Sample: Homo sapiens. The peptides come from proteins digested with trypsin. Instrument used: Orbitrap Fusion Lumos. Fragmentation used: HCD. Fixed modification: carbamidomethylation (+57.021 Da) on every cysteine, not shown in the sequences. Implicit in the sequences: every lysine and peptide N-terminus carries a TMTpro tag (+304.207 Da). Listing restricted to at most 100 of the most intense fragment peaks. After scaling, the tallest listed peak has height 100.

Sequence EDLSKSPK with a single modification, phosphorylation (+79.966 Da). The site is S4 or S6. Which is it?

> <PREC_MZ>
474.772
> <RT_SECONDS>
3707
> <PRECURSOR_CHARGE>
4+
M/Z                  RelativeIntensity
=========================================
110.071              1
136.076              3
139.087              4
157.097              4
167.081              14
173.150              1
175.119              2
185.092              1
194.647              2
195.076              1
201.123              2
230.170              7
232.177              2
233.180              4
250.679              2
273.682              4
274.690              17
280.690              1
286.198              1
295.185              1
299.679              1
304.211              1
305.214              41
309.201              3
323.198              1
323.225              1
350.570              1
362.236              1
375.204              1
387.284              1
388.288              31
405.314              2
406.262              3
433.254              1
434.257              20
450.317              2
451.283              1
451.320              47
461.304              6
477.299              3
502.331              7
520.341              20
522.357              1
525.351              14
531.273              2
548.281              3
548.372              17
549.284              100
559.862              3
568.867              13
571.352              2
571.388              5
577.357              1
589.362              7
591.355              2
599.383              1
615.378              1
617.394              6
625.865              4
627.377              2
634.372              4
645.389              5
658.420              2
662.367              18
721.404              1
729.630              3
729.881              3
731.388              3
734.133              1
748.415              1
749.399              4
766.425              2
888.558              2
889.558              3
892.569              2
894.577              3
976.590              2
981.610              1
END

Take b5^2 at 591.355 and b4 at 749.399: this evidence fits S6 and not S4. The site is S6, that is, EDLSKS(+79.97)PK.

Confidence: high
Peak labels:
549.284 → b2
451.320 → y1
305.214 → whole tag
520.341 → int. SK
434.257 → b1
662.367 → b3
548.372 → y2
274.690 → y2^2
525.351 → y4-H3PO4^2
568.867 → y5-H3PO4^2
502.331 → int. SK-H2O
617.394 → y3-H3PO4
634.372 → a3
625.865 → b6-H3PO4^2
749.399 → b4
406.262 → a1
309.201 → y3-H3PO4^2
731.388 → b4-H2O
531.273 → b2-H2O
201.123 → int. LS
591.355 → b5^2
721.404 → a4